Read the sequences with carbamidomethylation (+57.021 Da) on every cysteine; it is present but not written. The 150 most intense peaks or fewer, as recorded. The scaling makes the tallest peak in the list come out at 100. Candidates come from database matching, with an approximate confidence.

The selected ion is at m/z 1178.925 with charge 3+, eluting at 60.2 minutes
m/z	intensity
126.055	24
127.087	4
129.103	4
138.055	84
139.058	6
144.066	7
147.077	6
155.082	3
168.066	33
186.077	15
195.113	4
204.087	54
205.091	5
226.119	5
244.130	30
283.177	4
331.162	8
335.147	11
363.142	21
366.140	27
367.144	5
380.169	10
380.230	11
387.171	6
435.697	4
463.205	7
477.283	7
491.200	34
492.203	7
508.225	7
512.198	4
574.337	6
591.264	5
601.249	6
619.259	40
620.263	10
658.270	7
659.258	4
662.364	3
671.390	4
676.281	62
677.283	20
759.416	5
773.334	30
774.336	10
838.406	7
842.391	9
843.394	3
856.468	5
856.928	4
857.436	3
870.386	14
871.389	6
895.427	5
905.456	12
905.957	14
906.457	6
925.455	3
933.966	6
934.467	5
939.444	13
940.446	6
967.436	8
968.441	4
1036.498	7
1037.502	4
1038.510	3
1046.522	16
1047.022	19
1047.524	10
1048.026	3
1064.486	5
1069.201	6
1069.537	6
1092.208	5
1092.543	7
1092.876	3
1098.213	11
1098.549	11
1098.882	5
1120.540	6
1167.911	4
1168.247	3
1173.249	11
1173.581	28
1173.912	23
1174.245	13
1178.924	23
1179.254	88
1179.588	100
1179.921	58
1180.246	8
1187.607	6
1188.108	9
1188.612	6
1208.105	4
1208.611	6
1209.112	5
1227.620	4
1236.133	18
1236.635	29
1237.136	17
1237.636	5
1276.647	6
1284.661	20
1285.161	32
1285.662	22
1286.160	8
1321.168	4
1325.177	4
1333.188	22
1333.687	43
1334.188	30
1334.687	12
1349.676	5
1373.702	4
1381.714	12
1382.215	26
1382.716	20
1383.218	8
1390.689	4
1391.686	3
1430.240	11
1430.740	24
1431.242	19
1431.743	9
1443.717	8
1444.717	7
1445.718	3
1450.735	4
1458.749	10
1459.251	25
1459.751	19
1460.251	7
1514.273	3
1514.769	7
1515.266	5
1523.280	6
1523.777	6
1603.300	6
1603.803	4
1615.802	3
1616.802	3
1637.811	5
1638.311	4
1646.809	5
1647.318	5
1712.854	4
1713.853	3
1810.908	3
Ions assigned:
* 147.077 = y1
* 244.130 = y2
* 331.162 = y3
* 838.406 = y8
* 895.427 = y9
* 1120.540 = y11
* 1276.647 = y12
* 1390.689 = y14
* 1615.802 = y16
* 1712.854 = y17
* 856.928 = y17++
* 905.456 = y18++
* 933.966 = y19++
* 1046.522 = y21++
* 1187.607 = y24++
* 1236.133 = y25++
* 1284.661 = y26++
* 1333.188 = y27++
* 1381.714 = y28++
* 1430.240 = y29++
* 1458.749 = y30++
* 363.142 = b4
* 491.200 = b5
* 619.259 = b6
* 676.281 = b7
* 773.334 = b8
* 387.171 = b8++
* 870.386 = b9
* 435.697 = b9++
* 967.436 = b10
* 1064.486 = b11
* 1443.717 = b15
* 1208.105 = b25++
* 226.119 = y2-H2O
* 925.455 = y19-NH3++
* 1227.620 = y25-NH3++
* 1514.273 = y31-NH3++
* 601.249 = b6-H2O
* 658.270 = b7-H2O
* 659.258 = b7-NH3
* 1637.811 = b34-NH3++
* 335.147 = a4
* 463.205 = a5
* 591.264 = a6
* 842.391 = a9
* 939.444 = a10
* 1036.498 = a11
* 1173.249 = precursor-NH3+++
* 1178.924 = precursor+++
* 127.087 = internal GP-CO
* 155.082 = internal GP
* 195.113 = internal PP
* 283.177 = internal PGK
* 380.169 = internal GGHQ
* 380.230 = internal PPGK
* 477.283 = internal PPPGK
* 574.337 = internal PPPPGK
* 492.203 = b5 13C
* 620.263 = b6 13C
* 677.283 = b7 13C
* 774.336 = b8 13C
* 843.394 = a9 13C
* 857.436 = y17++ 13C
* 871.389 = b9 13C
* 905.957 = y18++ 13C
* 906.457 = y18++ 13C2
* 934.467 = y19++ 13C
* 940.446 = a10 13C
* 968.441 = b10 13C
* 1037.502 = a11 13C
* 1038.510 = a11 13C2
* 1047.022 = y21++ 13C
* 1047.524 = y21++ 13C2
* 1048.026 = y21++ 13C3
* 1173.581 = precursor-NH3+++ 13C
* 1173.912 = precursor-NH3+++ 13C2
* 1174.245 = precursor-NH3+++ 13C3
* 1179.254 = precursor+++ 13C
* 1179.588 = precursor+++ 13C2
* 1179.921 = precursor+++ 13C3
* 1188.108 = y24++ 13C
* 1188.612 = y24++ 13C2
* 1208.611 = b25++ 13C
* 1209.112 = b25++ 13C2
* 1236.635 = y25++ 13C
* 1237.136 = y25++ 13C2
* 1237.636 = y25++ 13C3
* 1285.161 = y26++ 13C
* 1285.662 = y26++ 13C2
* 1286.160 = y26++ 13C3
* 1333.687 = y27++ 13C
* 1334.188 = y27++ 13C2
* 1334.687 = y27++ 13C3
* 1382.215 = y28++ 13C
* 1382.716 = y28++ 13C2
* 1383.218 = y28++ 13C3
* 1391.686 = y14 13C
* 1430.740 = y29++ 13C
* 1431.242 = y29++ 13C2
* 1431.743 = y29++ 13C3
* 1444.717 = b15 13C
* 1445.718 = b15 13C2
* 1459.251 = y30++ 13C
* 1459.751 = y30++ 13C2
* 1460.251 = y30++ 13C3
* 1514.769 = y31-NH3++ 13C
* 1515.266 = y31-NH3++ 13C2
* 1616.802 = y16 13C
* 1638.311 = b34-NH3++ 13C
* 1713.853 = y17 13C
Possible peptides: {"(-17.03)-QGGHQQGPPPPPPGKPQGPPPQGGRPQGPPQGQSPQ": 0.99}
Modified residues: cyclisation to pyroglutamate on the N-terminus | Molecular formula: C154H232N50O47 | Theoretical neutral mass: 3533.7301 Da | Protein: Salivary acidic proline-rich phosphoprotein 1/2 (PRH1, P02810) | Taxon: Homo sapiens | Precursor neutral mass: 3533.753 Da | Residues whose order the peaks leave open: Q1-H4, P13-K15, P16-Q17, P21-Q22, P26-Q27, P29-Q33

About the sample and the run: Sample: Homo sapiens. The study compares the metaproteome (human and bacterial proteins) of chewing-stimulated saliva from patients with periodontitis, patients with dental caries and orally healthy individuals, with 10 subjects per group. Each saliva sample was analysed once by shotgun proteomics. The sample: material: stimulated saliva; extract: LysC and trypsin digest; method: nano-LC C18 reversed phase, Q Exactive HF, top12 DDA HCD. Method used for fragmentation: HCD.